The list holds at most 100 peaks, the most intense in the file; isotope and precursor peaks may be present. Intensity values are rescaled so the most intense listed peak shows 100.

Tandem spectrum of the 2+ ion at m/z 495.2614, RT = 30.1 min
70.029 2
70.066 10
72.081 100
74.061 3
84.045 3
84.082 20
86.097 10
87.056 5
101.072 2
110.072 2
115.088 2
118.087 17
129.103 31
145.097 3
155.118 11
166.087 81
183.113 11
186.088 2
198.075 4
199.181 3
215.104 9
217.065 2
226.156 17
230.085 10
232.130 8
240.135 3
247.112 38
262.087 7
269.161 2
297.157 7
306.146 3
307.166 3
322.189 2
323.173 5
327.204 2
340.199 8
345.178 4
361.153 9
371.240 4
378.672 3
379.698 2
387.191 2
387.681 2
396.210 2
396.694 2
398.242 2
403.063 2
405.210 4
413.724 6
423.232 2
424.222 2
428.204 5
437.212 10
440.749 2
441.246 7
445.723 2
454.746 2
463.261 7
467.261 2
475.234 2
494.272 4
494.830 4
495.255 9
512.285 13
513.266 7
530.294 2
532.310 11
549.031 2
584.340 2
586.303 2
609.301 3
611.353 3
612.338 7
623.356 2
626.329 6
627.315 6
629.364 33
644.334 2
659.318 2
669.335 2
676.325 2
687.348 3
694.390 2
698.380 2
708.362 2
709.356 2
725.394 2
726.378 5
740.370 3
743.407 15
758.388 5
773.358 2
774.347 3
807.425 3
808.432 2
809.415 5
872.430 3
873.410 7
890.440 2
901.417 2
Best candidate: VM[+15.9949]NPKTANV (99%)
Mods: oxidation on M2 | Molecular formula: C41H72N12O14S | Calculated mass: 988.5012 Da | Error: +7.1 ppm | Share of listed intensity explained: 61% | Bonds covered: 8 of 8 | Protein match: Transcriptional coactivator YAP1 (YAP1, P46937) | Location: 72-80 | Species: Homo sapiens | Precursor neutral mass: 988.508 Da | Order not fixed by the main ion series: none
Peak assignments:
- y1, 118.09
- y2, 232.13
- y5, 532.31
- y6, 629.36
- y7, 743.41
- y8, 890.44
- y8^2, 445.72
- b2, 247.11
- b3, 361.15
- b5, 586.30
- b6, 687.35
- b7, 758.39
- b7^2, 379.70
- b8, 872.43
- y2-17, 215.10
- y4-17, 387.19
- y6-18, 611.35
- y6-17, 612.34
- y7-18, 725.39
- y7-17, 726.38
- y8-17, 873.41
- y8-64^2, 413.72
- y8-17^2, 437.21
- b2-64, 183.11
- b3-64, 297.16
- b6-64, 623.36
- b6-18, 669.34
- b7-64, 694.39
- b8-64, 808.43
- b8-17^2, 428.20
- p-64^2, 463.26
- p^2, 495.26
- internal AN, 186.09
- internal PK, 226.16
- internal M[+15.9949]N, 262.09
- internal PKT, 327.20
- internal NPK, 340.20
- internal PKTA, 398.24
- internal NPKT, 441.25
- internal PKTAN, 512.29
- imm(P), 70.07
- imm(V), 72.08
- imm(T), 74.06
- imm(K-17), 84.08
- imm(N), 87.06

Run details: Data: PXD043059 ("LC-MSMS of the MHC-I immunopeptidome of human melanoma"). The sample comes from Homo sapiens. Recorded for this sample: extract: MHC class I immunoprecipitated peptides. These are peptides measured without any protease digest. The instrument used was orbitrap.